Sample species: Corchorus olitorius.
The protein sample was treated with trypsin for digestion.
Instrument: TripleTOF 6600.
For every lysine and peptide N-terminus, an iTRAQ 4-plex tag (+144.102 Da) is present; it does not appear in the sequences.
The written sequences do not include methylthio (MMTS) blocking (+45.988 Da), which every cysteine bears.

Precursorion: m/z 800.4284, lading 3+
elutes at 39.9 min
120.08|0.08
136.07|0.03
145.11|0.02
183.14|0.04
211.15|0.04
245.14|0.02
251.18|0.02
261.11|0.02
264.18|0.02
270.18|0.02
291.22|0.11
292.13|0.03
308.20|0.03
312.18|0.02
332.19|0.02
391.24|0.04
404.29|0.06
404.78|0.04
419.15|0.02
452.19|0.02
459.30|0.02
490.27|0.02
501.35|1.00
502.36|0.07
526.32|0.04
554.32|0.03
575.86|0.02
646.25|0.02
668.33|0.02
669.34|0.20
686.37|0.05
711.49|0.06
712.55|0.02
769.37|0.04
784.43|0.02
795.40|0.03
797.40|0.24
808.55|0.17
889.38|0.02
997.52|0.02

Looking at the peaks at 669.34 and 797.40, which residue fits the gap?
That is a gap of 128.06, so it matches glutamine (Q) (residue mass 128.06).

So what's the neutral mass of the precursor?
Using (m/z − 1.00728) × 3, the mass is 2398.263 Da.

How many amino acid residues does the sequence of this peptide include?
Number of residues: 19.

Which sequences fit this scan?
FVYDQISTGSFSDPPIPLK [very strong, 99%]

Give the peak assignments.
imm. F = 120.08; imm. Y = 136.07; int PI = 211.15; y3++ = 251.18; a1 = 264.18; y1 = 291.22; int GSF = 292.13; b2 = 391.24; y2 = 404.29; y6++ = 404.78; y3 = 501.35; a3 = 526.32; b3 = 554.32; b4 = 669.34; y5 = 711.49; b5 = 797.40; y6 = 808.55; b7 = 997.52